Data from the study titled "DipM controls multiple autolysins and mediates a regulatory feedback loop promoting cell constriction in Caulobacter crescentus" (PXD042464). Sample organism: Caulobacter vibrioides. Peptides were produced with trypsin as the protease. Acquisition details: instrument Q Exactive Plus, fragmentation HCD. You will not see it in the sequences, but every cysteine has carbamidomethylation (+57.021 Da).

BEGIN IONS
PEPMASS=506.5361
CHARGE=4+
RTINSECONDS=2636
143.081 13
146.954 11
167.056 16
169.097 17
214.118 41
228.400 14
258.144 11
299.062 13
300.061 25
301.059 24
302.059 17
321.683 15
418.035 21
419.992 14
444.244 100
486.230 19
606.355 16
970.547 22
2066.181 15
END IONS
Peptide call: NDKQLAAAAAVADKLVPAEK (possible)
Measured neutral mass: 2022.115 Da
Marked peaks: y4 = 444.24, y9 = 970.55, y12^2 = 606.36, b4 = 486.23, y2-18 = 258.14, AAA internal = 214.12